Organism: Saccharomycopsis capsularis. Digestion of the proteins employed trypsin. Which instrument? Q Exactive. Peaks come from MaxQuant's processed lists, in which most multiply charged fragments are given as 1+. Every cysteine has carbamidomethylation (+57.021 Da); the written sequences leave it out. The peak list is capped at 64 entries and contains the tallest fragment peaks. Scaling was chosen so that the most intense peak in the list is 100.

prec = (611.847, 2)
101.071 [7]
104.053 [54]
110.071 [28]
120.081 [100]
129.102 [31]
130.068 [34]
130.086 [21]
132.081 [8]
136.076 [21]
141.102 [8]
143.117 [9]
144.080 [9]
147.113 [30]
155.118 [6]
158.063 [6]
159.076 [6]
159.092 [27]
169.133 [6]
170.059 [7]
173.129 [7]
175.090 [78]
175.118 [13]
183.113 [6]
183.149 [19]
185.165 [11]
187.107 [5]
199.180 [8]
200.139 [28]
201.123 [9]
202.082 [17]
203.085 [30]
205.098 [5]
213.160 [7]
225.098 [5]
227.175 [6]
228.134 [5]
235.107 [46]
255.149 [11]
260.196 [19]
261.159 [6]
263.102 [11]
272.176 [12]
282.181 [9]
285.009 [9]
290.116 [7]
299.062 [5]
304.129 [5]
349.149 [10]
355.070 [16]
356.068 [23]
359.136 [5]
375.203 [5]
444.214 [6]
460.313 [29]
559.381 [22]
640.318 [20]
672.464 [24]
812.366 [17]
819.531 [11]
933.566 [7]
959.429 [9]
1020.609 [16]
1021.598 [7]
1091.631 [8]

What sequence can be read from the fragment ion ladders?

Neutral mass 1221.679 Da (precursor m/z 611.847, 2+).

For the y series, read from the C-terminus and start from water plus a proton (19.018):
y1 147.113: +128.095 = K
y2 260.196: +113.083 = L/I
y4 460.313: +200.117 = tentatively L/I + S, or T + V, order unknown
y5 559.381: +99.068 = V
y6 672.464: +113.083 = L/I
y7 819.531: +147.067 = F
y9 1020.609: +201.078 = tentatively N + S, order unknown
Step from the final y ion to the whole peptide (MH+): 202.08 = tentatively A + M, or D + S, or T + T, order unknown

b ions: N-terminus first, starting mass one proton (1.007):
b2 203.085: +202.078 = tentatively A + M, or D + S, or T + T, order unknown
b3 290.116: +87.031 = S

The complement of y 819.531 lies 114.05 from b 290.116: N

That gives <202.078>SNFLV<200.117>LK; these steps do not settle the rest. I and L are not distinguished.

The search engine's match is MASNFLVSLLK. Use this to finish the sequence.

202.078 = MA (calculated 202.078)
200.117 = SL (calculated 200.116)
Total: 1221.679 Da calculated, 1221.679 Da from the precursor.

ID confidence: near certain, 99%
Peak identities: M immonium (104.053), F immonium (120.081), y1-18 (129.102), y1-17 (130.086), y1 (147.113), internal AS (159.076), internal SL-28 (173.129), a2 (175.090), internal SL-18 (183.113), internal LV-28 (185.165), internal VS (187.107), internal LL-28 (199.180), internal SL (201.123), internal SN (202.082), b2 (203.085), internal LV (213.160), internal LL (227.175), y2 (260.196), internal FL (261.159), b3 (290.116), internal SNF (349.149), internal NFL (375.203), y4 (460.313), y5 (559.381), y6 (672.464), y7 (819.531), y9 (1020.609)